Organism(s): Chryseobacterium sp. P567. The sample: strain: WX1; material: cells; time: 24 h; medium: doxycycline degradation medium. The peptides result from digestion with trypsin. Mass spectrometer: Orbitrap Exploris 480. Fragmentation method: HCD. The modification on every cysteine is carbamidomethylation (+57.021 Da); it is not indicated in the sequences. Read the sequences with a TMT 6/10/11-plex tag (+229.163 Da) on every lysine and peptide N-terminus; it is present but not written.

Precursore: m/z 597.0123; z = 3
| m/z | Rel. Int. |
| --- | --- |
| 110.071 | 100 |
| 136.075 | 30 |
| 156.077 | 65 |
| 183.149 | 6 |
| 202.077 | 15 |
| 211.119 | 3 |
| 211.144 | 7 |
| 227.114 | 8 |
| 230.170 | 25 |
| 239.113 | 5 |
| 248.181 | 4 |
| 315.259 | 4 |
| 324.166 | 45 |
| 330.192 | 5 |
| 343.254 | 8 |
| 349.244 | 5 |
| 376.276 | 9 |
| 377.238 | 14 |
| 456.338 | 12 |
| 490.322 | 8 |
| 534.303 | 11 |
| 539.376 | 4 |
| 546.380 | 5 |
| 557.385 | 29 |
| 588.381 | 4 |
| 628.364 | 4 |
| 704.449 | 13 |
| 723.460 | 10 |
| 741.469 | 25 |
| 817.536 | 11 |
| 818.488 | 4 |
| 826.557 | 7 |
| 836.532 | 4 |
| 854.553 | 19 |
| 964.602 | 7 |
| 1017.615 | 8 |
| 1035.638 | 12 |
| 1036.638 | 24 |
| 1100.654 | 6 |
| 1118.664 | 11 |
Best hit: LLTPSIYTHPIPAH
Confidence in the match: confident
Calculated mass: 1788.0137 Da | Explained intensity: 76% | Bond coverage: 11 of 13 | Neutral mass: 1788.015 Da | Termini: one end was not made by the enzyme | Order not fixed by the main ion series: P4-S5, P10-I11
Identified fragments: y(1) 156.077 | y(2) 227.114 | y(3) 324.166 | y(5) 534.303 | b(1) 343.254 | b(2) 456.338 | b(3) 557.385 | b(5) 741.469 | b(6) 854.553 | b(7) 1017.615 | b(8) 1118.664 | b(9)(2+) 628.364 | b(3)-H2O 539.376 | b(5)-H2O 723.460 | b(8)-H2O 1100.654 | a(1) 315.259 | a(6) 826.557 | internal PI-CO 183.149 | internal TH-CO 211.119 | internal PI 211.144 | internal TH 239.113 | immonium H 110.071 | immonium Y 136.075 | cleaved tag 230.170